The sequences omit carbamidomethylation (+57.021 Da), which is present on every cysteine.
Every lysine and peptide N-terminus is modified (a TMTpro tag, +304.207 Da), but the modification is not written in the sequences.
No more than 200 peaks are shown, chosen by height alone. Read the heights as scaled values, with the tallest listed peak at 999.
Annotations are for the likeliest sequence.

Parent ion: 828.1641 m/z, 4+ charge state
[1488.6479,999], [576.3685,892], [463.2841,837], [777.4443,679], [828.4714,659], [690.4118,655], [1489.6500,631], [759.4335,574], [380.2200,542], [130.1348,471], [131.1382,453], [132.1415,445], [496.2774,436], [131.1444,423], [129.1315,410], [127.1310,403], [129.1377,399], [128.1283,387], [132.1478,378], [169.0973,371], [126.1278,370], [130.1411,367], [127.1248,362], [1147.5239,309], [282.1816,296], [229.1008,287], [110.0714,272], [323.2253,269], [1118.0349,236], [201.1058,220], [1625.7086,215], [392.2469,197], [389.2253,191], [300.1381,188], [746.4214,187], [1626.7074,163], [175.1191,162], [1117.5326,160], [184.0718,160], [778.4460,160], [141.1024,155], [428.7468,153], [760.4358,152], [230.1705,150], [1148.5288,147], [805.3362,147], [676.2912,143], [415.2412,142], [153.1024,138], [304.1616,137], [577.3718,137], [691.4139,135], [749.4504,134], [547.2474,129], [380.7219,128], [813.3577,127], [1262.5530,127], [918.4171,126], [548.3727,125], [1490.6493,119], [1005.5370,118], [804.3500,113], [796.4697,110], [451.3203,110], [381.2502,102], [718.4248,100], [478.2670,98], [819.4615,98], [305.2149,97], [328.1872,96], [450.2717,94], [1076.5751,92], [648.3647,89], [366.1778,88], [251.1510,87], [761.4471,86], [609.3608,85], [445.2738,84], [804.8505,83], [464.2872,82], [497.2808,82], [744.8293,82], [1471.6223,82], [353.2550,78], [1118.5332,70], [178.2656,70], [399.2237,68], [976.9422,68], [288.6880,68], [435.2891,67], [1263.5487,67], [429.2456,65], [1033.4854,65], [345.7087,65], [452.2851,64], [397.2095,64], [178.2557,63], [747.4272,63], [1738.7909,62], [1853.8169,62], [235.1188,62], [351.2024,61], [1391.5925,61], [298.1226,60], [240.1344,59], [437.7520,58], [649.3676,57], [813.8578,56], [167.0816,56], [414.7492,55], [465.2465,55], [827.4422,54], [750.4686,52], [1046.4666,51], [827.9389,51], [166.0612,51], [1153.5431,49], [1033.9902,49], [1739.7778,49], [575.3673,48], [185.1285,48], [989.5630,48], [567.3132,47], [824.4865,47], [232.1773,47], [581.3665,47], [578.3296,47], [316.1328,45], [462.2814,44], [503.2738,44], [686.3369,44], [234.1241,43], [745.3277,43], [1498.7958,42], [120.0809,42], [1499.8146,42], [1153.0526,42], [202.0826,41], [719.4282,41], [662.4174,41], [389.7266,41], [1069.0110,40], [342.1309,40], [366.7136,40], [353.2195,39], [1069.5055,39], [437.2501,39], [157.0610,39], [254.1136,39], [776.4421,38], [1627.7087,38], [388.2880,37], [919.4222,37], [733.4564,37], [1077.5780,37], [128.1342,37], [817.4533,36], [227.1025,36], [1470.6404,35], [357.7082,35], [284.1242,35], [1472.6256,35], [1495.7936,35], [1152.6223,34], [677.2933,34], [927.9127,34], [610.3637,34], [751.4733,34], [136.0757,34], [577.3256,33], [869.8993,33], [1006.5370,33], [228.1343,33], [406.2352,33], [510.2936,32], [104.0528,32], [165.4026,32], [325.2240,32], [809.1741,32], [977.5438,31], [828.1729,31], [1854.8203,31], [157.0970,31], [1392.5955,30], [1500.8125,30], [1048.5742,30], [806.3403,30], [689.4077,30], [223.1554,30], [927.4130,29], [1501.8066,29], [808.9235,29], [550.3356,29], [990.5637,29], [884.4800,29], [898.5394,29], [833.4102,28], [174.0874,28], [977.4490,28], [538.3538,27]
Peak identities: 175.12: y1 +R | 304.16: y2 +E | 547.25: y4 +NE | 676.29: y5 +E | 805.34: y6 +E | 918.42: y7 +L | 1046.47: y8 +Q | 1147.52: y9 +T | 1262.55: y10 +D | 1391.59: y11 +E | 1488.65: y12 +P | 744.83: y12(2+) | 1625.71: y13 +H | 813.36: y13(2+) | 1738.79: y14 +I | 869.90: y14(2+) | 1853.82: y15 +D | 927.41: y15(2+) | 976.94: y16(2+) +V | 1033.49: y17(2+) +L | 1069.01: y18(2+) +A | 1117.53: y19(2+) +P | 1153.05: y20(2+) +A | 392.25: b1 +S | 463.28: b2 +A | 576.37: b3 +I | 690.41: b4 +N | 777.44: b5 +S | 1005.54: b7 +PM | 1076.58: b8 +A | 1470.64: y12-H2O | 1471.62: y12-NH3 | 804.35: y13-H2O(2+) | 445.27: b2-H2O | 759.43: b5-H2O | 435.29: a2 | 548.37: a3 | 662.42: a4 | 749.45: a5 | 977.54: a7 | 1048.57: a8 | 141.10: int AP-CO | 169.10: int AP | 174.09: int NS-CO | 184.07: int NS-H2O | 185.13: int AI | 201.11: int PM-CO | 202.08: int NS | 223.16: int IH-CO | 227.10: int PE | 228.13: int IN | 229.10: int PM | 235.12: int HP | 240.13: int APA | 251.15: int IH | 282.18: int PAL | 298.12: int SPM-H2O | 300.14: int PMA | 316.13: int SPM | 328.19: int LVD | 342.13: int PED | 353.22: int APAL | 366.18: int DIH | 381.25: int PALV | 399.22: int ALVD | 465.25: int VDIH | 496.28: int PALVD | 609.36: int PALVDI | 104.05: imm M | 110.07: imm H | 305.21: intact tag | 126.13: reporter ion | 127.12: reporter ion | 127.13: reporter ion | 128.13: reporter ion | 128.13: reporter ion | 129.13: reporter ion | 129.14: reporter ion | 130.13: reporter ion | 130.14: reporter ion | 131.14: reporter ion | 131.14: reporter ion | 132.14: reporter ion | 132.15: reporter ion | 464.29: b2 13C | 497.28: int PALVD 13C | 577.37: b3 13C | 610.36: int PALVDI 13C | 677.29: y5 13C | 691.41: b4 13C | 745.33: y12(2+) 13C | 760.44: b5-H2O 13C | 778.45: b5 13C | 804.85: y13-H2O(2+) 13C | 806.34: y6 13C | 813.86: y13(2+) 13C | 919.42: y7 13C | 927.91: y15(2+) 13C | 977.45: y16(2+) 13C | 1006.54: b7 13C | 1033.99: y17(2+) 13C | 1069.51: y18(2+) 13C | 1077.58: b8 13C | 1118.03: y19(2+) 13C | 1118.53: y19(2+) 13C2 | 1148.53: y9 13C | 1263.55: y10 13C | 1392.60: y11 13C | 1472.63: y12-NH3 13C | 1489.65: y12 13C | 1490.65: y12 13C2 | 1626.71: y13 13C | 1627.71: y13 13C2 | 1854.82: y15 13C
Leading candidate: SAINSPMAPALVDIHPEDTQLEENEER
Match confidence: near certain, 99%
Formula: C134[13C]7H226N36[15N]2O51S | Monoisotopic mass: 3308.6155 Da | Matched intensity: 76% | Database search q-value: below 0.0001 | Protein's organism: Mus musculus | Precursor neutral mass: 3308.627 Da

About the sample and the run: Taxon: Mus musculus. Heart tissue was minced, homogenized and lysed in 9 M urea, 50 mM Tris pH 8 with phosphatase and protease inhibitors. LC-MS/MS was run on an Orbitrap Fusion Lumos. Experimental condition: material: heart. Digestion of the proteins employed trypsin. Acquisition details: instrument Orbitrap Fusion Lumos, fragmentation HCD.